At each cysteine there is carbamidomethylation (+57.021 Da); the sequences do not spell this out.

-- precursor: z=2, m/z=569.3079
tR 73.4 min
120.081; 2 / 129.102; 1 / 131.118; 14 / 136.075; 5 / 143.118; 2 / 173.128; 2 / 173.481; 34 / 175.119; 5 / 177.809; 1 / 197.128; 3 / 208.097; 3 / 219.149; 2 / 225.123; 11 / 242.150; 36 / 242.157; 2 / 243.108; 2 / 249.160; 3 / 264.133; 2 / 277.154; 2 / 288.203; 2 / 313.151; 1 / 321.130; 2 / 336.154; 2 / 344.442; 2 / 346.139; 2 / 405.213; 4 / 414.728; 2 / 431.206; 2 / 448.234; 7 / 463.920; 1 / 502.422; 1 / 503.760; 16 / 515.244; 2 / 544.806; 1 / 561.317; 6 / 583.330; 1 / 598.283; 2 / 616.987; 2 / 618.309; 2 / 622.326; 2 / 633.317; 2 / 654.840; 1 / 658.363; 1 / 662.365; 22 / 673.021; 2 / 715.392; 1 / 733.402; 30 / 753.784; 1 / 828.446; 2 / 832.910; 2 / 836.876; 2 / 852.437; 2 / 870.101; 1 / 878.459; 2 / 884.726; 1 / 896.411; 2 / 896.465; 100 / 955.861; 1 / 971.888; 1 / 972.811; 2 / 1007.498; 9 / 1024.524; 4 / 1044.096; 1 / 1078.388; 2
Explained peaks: y1 at 175.119, y2 at 288.203, y3 at 448.234, y4 at 561.317, y5 at 662.365, y6 at 733.402, y7 at 896.465, y8 at 1024.524, b2 at 242.150, b3 at 405.213, y3-NH3 at 431.206, y6-H2O at 715.392, y7-H2O at 878.459, y8-NH3 at 1007.498, y8-H2O++ at 503.760, b2-NH3 at 225.123, int(YAT) at 336.154, imm(Y) at 136.075
Ranked matches:
1) IQYATLCIR	99%
Formula: C50H84N14O14S | Theoretical neutral mass: 1136.6012 Da | Backbone bonds with an ion: 8 of 8 | Order not shown by the fragments: none

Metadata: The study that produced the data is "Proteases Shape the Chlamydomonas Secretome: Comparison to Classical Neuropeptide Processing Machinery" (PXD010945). This sample is of Chlamydomonas reinhardtii origin. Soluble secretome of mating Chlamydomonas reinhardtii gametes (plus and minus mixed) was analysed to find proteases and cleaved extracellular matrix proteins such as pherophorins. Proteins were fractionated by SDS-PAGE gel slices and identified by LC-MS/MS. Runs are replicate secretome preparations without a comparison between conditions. Experimental condition: material: soluble secretome of mating gametes; extract: SDS-PAGE gel slice, tryptic digest. Enzyme: trypsin. Spectra were recorded on Orbitrap Fusion using HCD fragmentation.